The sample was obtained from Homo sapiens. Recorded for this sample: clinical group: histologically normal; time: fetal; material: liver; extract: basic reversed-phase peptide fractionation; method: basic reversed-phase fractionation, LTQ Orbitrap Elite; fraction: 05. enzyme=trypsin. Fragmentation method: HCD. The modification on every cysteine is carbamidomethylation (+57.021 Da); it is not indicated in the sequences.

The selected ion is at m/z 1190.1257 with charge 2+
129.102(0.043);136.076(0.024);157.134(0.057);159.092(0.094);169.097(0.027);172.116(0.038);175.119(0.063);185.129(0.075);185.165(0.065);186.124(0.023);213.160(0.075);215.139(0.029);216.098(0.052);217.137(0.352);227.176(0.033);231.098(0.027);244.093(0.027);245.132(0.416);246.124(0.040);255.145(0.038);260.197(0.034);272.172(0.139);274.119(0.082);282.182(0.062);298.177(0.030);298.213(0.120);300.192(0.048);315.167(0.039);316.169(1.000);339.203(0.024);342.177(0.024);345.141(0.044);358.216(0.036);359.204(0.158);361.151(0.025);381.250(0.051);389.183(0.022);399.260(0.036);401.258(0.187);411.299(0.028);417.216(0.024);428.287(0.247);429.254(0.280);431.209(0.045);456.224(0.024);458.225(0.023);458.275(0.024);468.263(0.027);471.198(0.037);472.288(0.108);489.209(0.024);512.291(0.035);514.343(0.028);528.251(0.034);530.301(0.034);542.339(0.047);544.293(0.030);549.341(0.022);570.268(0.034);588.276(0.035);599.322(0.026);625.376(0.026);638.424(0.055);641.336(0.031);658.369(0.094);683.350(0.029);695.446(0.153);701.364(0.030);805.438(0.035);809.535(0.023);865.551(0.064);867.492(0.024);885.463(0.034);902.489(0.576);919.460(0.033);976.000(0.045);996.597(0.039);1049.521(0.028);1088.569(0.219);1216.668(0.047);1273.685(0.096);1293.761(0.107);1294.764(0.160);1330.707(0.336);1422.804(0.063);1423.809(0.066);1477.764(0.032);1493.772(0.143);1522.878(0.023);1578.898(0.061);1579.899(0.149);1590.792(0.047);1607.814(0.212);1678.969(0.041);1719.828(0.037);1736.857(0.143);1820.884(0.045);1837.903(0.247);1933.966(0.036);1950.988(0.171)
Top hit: MIAILTENYGGKWPFWLSPR, secure, 99%
Formula: C114H167N27O27S
Mass error: +5.2 ppm
Backbone bonds with an ion: 18 of 19
From protein: Threonine--tRNA ligase 1, cytoplasmic (TARS1, P26639)
Species: Homo sapiens
Order not shown by the fragments: M1-I2
Peak labels: b3 316.17; y7 902.49; b2 245.13; a2 217.14; y11 1330.71; b4 429.25; y15 1837.90; y8 1088.57; y13 1607.81; a4 401.26; y16 1950.99; y3 359.20; y14 1736.86; y12 1493.77; y2 272.17; int. IAI 298.21; y4 472.29; y10 1273.69; y5 658.37; imm(W) 159.09; int. IA 185.13; y1 175.12; int. IA-CO 157.13; int. EN-CO 216.10; b5 542.34; y9 1216.67; y13-NH3 1590.79; y16++ 976.00; int. WPF 431.21; y15-NH3 1820.88; int. TEN 345.14; y2-NH3 255.15; y14-NH3 1719.83; int. AILT 399.26; y16-NH3 1933.97; y6 805.44; y7-NH3 885.46; int. IL 227.18; y15++ 919.46; b13 1477.76; y5-NH3 641.34; int. PFWL 544.29; int. LSP 298.18; int. LT 215.14; int. IAIL 411.30; a5 514.34; int. EN 244.09; int. TE 231.10; b6-H2O 625.38; y3-NH3 342.18; imm(Y) 136.08; int. LTEN 458.23; int. GK 186.12